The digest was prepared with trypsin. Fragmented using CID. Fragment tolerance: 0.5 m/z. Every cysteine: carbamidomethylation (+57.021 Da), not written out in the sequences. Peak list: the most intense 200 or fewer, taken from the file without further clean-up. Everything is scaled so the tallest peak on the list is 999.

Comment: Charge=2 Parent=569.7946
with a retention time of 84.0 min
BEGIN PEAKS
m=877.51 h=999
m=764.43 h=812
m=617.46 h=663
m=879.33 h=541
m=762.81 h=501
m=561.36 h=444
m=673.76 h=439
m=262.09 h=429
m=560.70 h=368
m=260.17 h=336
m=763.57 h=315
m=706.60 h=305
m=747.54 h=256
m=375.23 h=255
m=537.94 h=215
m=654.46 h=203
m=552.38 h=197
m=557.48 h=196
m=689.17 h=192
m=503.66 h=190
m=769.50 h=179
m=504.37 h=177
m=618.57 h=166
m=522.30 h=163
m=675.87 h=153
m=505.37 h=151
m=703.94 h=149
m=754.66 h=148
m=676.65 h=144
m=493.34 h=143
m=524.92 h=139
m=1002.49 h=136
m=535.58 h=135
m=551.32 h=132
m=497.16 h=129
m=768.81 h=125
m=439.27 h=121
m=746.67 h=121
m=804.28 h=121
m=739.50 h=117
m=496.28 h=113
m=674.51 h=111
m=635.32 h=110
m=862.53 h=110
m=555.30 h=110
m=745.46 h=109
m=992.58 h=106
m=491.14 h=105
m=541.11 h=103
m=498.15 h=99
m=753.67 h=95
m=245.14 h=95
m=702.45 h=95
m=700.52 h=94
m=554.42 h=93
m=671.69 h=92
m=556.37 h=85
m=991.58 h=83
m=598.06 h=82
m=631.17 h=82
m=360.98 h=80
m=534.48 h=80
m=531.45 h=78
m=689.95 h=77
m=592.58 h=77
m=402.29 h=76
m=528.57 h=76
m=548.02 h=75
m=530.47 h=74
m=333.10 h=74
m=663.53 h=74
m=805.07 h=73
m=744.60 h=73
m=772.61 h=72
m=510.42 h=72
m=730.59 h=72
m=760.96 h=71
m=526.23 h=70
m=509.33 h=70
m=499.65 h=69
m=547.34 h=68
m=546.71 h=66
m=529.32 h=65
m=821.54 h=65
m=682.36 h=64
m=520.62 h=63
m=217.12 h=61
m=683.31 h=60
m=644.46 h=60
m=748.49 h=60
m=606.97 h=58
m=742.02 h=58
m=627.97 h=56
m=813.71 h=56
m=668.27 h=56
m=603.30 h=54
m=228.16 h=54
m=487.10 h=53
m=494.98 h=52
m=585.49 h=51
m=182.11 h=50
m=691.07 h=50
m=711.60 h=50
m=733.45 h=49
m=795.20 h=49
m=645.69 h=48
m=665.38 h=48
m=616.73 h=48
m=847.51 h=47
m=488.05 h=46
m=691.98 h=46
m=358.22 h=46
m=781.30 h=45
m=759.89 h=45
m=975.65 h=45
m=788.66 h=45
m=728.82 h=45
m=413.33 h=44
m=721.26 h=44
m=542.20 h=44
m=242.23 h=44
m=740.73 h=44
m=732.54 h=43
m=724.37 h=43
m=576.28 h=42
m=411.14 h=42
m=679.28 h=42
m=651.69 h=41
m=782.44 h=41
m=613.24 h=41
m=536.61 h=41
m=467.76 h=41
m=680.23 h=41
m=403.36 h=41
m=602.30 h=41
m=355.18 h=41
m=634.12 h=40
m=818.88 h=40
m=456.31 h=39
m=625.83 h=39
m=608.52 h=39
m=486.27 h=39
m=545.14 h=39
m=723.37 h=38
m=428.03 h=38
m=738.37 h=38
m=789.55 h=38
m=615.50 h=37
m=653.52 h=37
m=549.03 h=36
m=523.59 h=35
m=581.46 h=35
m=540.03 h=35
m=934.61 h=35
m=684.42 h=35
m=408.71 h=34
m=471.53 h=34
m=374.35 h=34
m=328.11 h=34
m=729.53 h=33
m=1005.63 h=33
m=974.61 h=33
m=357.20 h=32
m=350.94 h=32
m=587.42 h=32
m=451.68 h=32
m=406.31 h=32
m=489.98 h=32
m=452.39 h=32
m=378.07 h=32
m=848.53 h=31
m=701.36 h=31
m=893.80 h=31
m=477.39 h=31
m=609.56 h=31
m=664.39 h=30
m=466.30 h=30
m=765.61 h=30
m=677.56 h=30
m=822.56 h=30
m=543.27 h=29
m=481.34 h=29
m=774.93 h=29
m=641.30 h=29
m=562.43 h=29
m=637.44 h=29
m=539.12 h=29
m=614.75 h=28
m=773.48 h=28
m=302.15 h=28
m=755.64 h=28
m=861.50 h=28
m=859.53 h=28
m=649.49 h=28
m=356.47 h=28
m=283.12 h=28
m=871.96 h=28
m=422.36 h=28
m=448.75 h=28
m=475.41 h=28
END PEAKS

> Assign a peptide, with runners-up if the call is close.
FNIM[Oxidation]LEDIK (0.99)

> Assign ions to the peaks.
877.51 (y7); 764.43 (y6); 617.46 (y5); 879.33 (b7); 262.09 (b2); 560.70 (precursor-H2O++); 260.17 (y2); 375.23 (y3 or b3); 504.37 (y4); 618.57 (y5 iso1); 522.30 (b4); 439.27 (y7++); 496.28 (y8++); 635.32 (b5); 992.58 (b8); 245.14 (b2-NH3); 991.58 (y8); 765.61 (y6 iso1); 859.53 (y7-H2O)

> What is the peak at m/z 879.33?
m/z 879.33 = b7; the first 7 residues (FNIMLED), charge 1+.

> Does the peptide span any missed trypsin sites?
No.

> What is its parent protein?
Poly(ribitol-phosphate) beta-N-acetylglucosaminyltransferase TarS (tarS, A0A0H3JPC6), residues 413 to 421.